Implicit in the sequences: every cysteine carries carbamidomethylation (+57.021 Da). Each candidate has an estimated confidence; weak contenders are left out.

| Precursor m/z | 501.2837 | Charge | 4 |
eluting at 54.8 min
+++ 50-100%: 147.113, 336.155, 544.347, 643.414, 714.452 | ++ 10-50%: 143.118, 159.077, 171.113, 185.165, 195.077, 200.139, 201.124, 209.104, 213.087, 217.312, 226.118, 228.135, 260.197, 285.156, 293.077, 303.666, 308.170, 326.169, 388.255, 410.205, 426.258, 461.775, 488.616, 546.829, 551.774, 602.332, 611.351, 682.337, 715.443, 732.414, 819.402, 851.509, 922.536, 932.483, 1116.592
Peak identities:
ion	m/z
y1 +K	147.11
y2 +I	260.20
y4 +GA	388.26
y6 +GV	544.35
y7 +V	643.41
y8 +A	714.45
y9 +H	851.51
y9^2	426.26
y10^2 +A	461.78
y12^2 +AV	546.83
y13^2 +E	611.35
y15^2 +NK	732.41
y15^3	488.62
b2-17	195.08
int(AV-28)	143.12
int(AV)	171.11
int(AH)	209.10
int(PD)	213.09
int(AVG)	228.14
int(GVGA)	285.16
int(VAH)	308.17
int(PDL)	326.17
Call: NPDLVNKEAVAHAVGVGAIK [99%]
Modified residues: none | Calculated monoisotopic mass: 2001.1007 Da | Cleavages seen: 11 of 19 | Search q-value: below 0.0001 | Protein: Arginine--tRNA ligase (argS, Q8DRW2) | Precursor neutral mass: 2001.106 Da

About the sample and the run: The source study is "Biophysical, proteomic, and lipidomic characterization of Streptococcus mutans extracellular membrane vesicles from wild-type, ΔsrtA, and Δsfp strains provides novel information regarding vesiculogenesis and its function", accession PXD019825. The sample was obtained from Streptococcus mutans serotype C. The sample: material: cytoplasmic membrane; medium: Terleckyj defined medium; genotype: wild type. The enzyme used for digestion was trypsin. Spectra were acquired on Q Exactive HF.